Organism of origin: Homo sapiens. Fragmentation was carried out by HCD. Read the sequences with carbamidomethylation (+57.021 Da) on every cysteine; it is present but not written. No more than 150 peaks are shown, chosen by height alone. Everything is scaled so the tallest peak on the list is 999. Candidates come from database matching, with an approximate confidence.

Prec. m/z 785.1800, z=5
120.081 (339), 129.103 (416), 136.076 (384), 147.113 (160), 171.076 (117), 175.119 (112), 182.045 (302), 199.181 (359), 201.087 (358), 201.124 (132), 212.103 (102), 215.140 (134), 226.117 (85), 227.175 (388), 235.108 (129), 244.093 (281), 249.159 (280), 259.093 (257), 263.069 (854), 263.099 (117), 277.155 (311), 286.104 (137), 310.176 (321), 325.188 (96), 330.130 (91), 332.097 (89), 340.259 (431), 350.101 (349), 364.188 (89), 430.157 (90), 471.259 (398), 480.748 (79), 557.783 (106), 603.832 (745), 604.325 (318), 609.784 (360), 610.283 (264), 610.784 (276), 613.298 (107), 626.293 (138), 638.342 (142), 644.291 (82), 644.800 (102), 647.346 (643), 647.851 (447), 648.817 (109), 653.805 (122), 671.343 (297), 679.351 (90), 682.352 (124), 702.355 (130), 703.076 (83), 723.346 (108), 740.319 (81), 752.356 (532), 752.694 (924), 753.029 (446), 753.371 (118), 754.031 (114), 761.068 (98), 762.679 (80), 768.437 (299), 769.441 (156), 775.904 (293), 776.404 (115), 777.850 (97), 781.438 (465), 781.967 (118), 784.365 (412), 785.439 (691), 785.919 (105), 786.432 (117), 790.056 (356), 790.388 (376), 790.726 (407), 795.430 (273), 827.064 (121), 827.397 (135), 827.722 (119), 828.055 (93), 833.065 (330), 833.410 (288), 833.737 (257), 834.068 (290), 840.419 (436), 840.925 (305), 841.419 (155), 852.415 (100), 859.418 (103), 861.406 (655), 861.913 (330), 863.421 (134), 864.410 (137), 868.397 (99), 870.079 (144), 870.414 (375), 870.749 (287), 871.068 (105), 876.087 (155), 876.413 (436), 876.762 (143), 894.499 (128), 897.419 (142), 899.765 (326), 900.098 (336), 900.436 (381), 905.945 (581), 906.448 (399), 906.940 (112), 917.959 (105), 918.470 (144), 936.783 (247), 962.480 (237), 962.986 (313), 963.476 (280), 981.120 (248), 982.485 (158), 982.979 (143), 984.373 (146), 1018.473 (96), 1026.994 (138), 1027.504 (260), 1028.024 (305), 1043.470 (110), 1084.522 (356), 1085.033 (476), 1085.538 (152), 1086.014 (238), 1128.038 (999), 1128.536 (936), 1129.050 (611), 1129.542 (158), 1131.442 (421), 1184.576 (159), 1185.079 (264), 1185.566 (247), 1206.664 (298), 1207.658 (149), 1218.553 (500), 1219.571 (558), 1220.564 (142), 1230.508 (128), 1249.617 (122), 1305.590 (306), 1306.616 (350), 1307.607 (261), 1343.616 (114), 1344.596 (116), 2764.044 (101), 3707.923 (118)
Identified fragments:
962.986  y17^2
1027.504  y18^2 +E
752.694  y20^3 +SD
1185.079  y21^2 +I
1249.617  y22^2 +E
833.410  y22^3
876.413  y23^3 +E
981.120  y26^3 +DQA
471.259  b4
682.352  b6 +PN
795.430  b7 +L
1305.590  y23-17^2
963.476  b9-18
868.397  b16-18^2
201.124  a2
120.081  F immonium
753.029  y20^3 isotope
833.737  y22^3 isotope
834.068  y22^3 2nd isotope
Best candidate: LDKNPNLGEDQAEEISDELMEFSLKDQEAKVSRSG 90%
PTMs: none
Elemental formula: C164H265N45O64S
Mass error: +1.3 ppm
Backbone bonds with an ion: 10 of 34
Source protein: M-phase inducer phosphatase 3 (CDC25C, P30307)
Location: 176-210
Protein's organism: Homo sapiens
Observed mass: 3920.864 Da
Order taken from the database: L1-N4, P5-N6, G8-E9, D10-A12, S16-D17, L19-G35